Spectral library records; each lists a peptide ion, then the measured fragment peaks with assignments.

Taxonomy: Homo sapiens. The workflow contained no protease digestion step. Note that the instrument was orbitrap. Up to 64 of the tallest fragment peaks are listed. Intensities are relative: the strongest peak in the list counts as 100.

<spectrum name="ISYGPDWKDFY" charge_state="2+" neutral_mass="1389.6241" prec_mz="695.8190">
<productMz>100.113 101.071 102.055 110.072 120.081 129.102 130.765 132.102 133.086 136.076 157.134 159.092 165.055 173.129 182.081 183.113 185.129 201.124 213.087 215.139 221.093 223.108 226.155 235.108 251.102 270.108 308.124 315.182 329.149 346.176 428.193 456.188 527.262 572.271 584.284 596.264 624.279 642.290 660.842 662.820 678.852 697.424 699.306 758.351 783.481 789.358 830.493 846.378 862.371 873.377 949.406 970.428 981.450 1009.441 1027.453 1062.488 1096.473 1190.512 1191.523 1197.652 1209.558 1277.546 1354.775 1392.723</productMz>
<intensity>6 5 6 8 35 54 8 7 11 100 5 8 11 23 31 4 5 27 7 4 5 9 5 4 5 5 7 7 6 10 7 9 8 20 6 4 4 7 6 9 7 8 9 19 9 10 6 14 7 7 4 79 11 13 50 6 7 7 17 15 6 14 8 9</intensity>
<ann>"" "" "" "" "imm(F)" "" "" "" "" "imm(Y)" "" "imm(W)" "" "a2" "y1" "b2-H2O" "" "b2" "int. PD" "" "int. YG" "int. SY-CO" "" "" "int. SY" "int. GPD" "int. SYG" "int. WK" "y2" "b3-H2O" "" "int. GPDW" "int. PDWK" "y4" "" "" "" "int. PDWKD" "" "" "" "" "" "y5" "" "int. PDWKDF" "" "" "" "y6" "" "y7" "" "y8-H2O" "y8" "b9" "" "y9" "" "" "b10" "y10" "" ""</ann>
</spectrum>
Confidence: 0.99

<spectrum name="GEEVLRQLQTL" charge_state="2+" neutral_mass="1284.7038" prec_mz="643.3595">
<productMz>89.060 100.113 101.071 102.055 110.072 120.081 129.102 130.769 130.782 132.102 133.086 136.076 141.066 159.076 165.055 182.081 187.071 199.181 213.087 215.139 223.155 227.176 229.118 233.150 242.150 243.134 295.165 316.114 342.129 343.198 384.115 401.142 441.199 469.205 476.298 558.181 604.260 607.247 613.258 615.346 622.271 625.355 626.241 684.365 758.449 790.324 808.333 812.427 823.504 843.349 857.412 861.361 867.503 871.536 879.373 897.514 925.510 970.601 974.448 992.455 1053.568 1099.647 1172.623 1267.696</productMz>
<intensity>11 10 10 16 22 29 21 17 10 25 9 76 10 21 39 92 41 10 11 11 11 11 10 42 15 12 36 27 16 13 18 31 16 9 50 12 10 13 10 32 9 29 12 11 20 15 13 29 26 9 12 35 9 26 51 16 65 17 13 15 100 11 13 13</intensity>
<ann>"" "" "imm(Q)" "imm(E)" "" "" "" "" "" "y1" "" "" "" "a2" "" "" "b2" "" "" "y2-H2O" "" "" "" "y2" "" "" "" "b3" "" "y3-H2O" "" "" "" "" "" "" "" "" "" "" "" "" "" "b6" "y6" "" "" "b7" "" "" "" "" "" "y7" "" "a8" "b8" "y8" "" "" "b9" "y9" "" ""</ann>
</spectrum>
Confidence: 0.99